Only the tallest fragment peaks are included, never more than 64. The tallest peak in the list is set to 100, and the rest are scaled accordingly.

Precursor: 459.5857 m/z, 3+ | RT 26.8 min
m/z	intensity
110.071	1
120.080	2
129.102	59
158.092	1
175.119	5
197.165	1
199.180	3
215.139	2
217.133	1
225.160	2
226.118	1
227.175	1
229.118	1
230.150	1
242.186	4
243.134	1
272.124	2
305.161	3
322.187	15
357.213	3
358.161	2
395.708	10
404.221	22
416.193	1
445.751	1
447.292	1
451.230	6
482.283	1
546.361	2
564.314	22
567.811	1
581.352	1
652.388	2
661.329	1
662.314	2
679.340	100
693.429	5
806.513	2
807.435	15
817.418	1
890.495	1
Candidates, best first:
1. IEPFTHAVHAVR: 90%
PTMs: none; Chemical formula: C63H97N19O16; Precursor error: -0.6 ppm; Backbone bonds with an ion: 6 of 11
Marked peaks:
175.119  y1
215.139  a2
652.388  y6
120.080  immonium F
581.352  y5
482.283  y4
158.092  y1-NH3
445.751  y8 2+
243.134  b2
890.495  y8
567.811  y10 2+
110.071  immonium H

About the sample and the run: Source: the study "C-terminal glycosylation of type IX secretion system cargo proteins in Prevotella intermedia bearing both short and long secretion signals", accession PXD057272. The analysed material came from Prevotella intermedia ATCC 25611 = DSM 20706. Conditions of this sample: strain: ATCC 25611; medium: brain-heart infusion and tryptic soy broth with hemin, vitamin K and cysteine; time: 24 h growth. Cleaved with trypsin. MS/MS acquired on Orbitrap Fusion Lumos.